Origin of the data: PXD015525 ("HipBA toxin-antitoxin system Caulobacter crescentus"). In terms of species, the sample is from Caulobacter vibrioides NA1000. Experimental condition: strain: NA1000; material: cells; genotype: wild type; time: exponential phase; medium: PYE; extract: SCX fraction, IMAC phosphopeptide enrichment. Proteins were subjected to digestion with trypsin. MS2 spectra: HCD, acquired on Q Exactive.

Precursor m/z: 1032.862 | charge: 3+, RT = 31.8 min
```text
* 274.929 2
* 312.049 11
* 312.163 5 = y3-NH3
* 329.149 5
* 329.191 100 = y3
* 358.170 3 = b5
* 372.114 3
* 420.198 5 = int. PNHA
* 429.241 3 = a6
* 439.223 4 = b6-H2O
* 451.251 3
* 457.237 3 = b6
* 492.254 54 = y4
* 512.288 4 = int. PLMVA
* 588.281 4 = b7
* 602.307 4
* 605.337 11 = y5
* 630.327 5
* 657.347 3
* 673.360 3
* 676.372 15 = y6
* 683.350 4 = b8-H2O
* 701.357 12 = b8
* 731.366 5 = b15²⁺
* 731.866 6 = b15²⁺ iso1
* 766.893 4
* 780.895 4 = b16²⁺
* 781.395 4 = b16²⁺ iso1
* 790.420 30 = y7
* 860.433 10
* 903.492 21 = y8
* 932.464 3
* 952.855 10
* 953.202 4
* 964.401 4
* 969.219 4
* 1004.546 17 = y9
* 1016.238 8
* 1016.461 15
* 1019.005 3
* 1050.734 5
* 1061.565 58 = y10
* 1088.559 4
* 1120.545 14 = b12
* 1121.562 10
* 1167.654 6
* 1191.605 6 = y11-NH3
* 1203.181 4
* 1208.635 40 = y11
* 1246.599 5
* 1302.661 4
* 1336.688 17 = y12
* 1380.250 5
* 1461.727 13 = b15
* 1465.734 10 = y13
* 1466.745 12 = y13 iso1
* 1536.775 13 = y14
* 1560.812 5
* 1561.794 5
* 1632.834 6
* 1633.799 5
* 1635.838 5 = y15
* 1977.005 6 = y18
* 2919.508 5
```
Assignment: VGSGGVMLPNHAPLMVAEQFGTLNALYPGR, probability 0.99
Formula: C138H218N38O39S2
Cleavages seen: 18 of 29
Order not shown by the fragments: V1-G5, P9-A12, P13-M15, P28-R30